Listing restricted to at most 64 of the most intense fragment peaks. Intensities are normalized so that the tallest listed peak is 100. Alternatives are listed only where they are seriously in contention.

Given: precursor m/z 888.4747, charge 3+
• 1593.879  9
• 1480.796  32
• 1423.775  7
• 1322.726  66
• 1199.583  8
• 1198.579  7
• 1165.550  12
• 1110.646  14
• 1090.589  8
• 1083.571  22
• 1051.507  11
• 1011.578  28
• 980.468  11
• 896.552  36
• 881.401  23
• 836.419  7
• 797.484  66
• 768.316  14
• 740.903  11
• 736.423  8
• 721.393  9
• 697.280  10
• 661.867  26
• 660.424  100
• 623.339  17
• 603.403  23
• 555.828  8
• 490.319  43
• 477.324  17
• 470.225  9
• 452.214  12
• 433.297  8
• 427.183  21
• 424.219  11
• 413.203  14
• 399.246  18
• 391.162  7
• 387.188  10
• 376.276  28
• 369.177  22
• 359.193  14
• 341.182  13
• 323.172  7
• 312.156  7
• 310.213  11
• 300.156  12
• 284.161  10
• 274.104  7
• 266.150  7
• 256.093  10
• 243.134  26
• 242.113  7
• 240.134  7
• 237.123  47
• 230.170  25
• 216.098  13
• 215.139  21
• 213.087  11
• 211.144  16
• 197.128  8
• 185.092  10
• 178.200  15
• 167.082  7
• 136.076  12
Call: IEGSITGPSVEIGTPDVDVHGLGGK(+229.16)
Estimated confidence: 99%
Also possible: none in contention
Precursor mass error: +0.2 ppm
Matched intensity: 69%
Bonds covered: 16 of 24
Species: Mus musculus
Observed mass: 2662.402 Da
Stretches of unproven order: I1-E2, I5-E11, P15-D16
Fragment annotation: 167.082 -> int(PS-18); 185.092 -> int(PS); 213.087 -> int(PD); 215.139 -> a2; 230.170 -> cleaved tag; 242.113 -> int(GPS); 243.134 -> b2; 256.093 -> int(EGS-18); 266.150 -> int(PSV-18); 274.104 -> int(EGS); 284.161 -> int(PSV); 300.156 -> b3; 312.156 -> int(PDV); 341.182 -> int(GPSV); 359.193 -> a4; 369.177 -> b4-18; 376.276 -> y1; 387.188 -> b4; 399.246 -> y6(2+); 413.203 -> int(PSVE); 427.183 -> int(PDVD); 433.297 -> y2; 490.319 -> y3; 555.828 -> y9(2+); 603.403 -> y4; 660.424 -> y5; 661.867 -> y11(2+); 740.903 -> y13(2+); 797.484 -> y6; 896.552 -> y7; 1011.578 -> y8; 1110.646 -> y9; 1322.726 -> y11; 1423.775 -> y12; 1480.796 -> y13; 1593.879 -> y14

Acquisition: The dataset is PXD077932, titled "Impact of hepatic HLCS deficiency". The sample under study is from Mus musculus. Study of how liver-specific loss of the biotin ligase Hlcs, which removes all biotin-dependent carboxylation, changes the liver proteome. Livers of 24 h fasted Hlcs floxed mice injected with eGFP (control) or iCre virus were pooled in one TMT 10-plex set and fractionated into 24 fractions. Experimental condition: run type: fraction series; material: liver; genotype: Hlcs floxed; time: 24 h fasted; tmt mix: eGFP-injected control and iCre-injected Hlcs liver knockout; fraction: 17. Peptides were produced with trypsin as the protease. The fragmentation method was HCD, and the measurements were made on Orbitrap Fusion Lumos.